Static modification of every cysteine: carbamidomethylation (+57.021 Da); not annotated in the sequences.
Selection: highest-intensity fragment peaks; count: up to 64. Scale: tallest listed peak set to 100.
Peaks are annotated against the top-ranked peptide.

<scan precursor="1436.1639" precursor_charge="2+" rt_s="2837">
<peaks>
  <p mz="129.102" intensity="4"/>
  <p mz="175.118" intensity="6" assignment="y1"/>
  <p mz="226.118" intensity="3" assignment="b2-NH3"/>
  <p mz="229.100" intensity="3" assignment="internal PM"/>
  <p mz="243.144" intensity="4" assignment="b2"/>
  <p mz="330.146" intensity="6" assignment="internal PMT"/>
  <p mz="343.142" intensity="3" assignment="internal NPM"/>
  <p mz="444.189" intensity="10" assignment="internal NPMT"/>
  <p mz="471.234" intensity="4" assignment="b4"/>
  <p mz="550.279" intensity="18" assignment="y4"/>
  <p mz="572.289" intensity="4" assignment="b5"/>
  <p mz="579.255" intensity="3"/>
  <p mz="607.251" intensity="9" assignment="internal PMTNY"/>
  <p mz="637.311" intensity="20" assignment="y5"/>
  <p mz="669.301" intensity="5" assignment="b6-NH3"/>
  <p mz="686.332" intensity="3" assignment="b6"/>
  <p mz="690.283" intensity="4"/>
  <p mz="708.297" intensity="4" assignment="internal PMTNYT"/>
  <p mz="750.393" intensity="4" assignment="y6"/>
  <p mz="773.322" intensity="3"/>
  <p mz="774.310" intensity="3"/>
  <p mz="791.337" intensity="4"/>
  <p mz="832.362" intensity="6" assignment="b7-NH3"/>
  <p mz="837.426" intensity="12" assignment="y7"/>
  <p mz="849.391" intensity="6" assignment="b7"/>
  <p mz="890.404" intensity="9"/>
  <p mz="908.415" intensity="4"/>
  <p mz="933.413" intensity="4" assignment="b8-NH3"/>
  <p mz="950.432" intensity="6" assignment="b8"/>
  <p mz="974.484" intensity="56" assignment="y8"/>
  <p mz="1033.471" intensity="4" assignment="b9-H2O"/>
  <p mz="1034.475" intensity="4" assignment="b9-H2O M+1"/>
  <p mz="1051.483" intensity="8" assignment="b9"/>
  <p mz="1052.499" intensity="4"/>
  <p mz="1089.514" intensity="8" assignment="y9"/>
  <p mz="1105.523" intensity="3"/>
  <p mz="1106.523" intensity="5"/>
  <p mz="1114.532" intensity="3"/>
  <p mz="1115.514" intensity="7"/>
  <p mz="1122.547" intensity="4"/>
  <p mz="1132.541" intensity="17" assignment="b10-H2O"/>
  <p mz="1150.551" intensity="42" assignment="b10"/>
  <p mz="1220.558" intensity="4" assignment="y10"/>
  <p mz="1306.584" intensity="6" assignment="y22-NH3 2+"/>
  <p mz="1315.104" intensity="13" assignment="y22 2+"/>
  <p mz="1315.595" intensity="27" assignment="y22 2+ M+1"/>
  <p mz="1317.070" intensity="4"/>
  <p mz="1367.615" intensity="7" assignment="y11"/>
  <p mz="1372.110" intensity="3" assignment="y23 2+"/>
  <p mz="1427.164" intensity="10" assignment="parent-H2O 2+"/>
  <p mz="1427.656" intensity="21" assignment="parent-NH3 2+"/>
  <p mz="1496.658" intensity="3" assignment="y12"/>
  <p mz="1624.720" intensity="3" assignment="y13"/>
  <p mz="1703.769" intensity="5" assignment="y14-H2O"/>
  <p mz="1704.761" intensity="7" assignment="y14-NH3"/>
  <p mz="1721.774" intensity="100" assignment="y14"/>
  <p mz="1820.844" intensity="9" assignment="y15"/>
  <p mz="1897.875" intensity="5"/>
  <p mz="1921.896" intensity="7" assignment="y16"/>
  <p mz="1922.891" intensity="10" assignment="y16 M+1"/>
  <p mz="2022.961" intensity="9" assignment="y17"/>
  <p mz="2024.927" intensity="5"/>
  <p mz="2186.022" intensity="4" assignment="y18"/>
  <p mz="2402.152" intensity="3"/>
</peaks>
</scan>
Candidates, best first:
  KNPMTNYTTVPQEFMDHSISPFMR (confidence 0.99)
Chemical formula: C126H191N33O38S3; Calculated monoisotopic mass: 2870.3190 Da; Precursor mass error: -2.0 ppm; Cleavages seen: 20 of 23; Precursor neutral mass: 2870.313 Da; Order not fixed by the main ion series: P3-M4, P21-M23

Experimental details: Taxon: Homo sapiens. Digestion enzyme: trypsin. The method of fragmentation was HCD.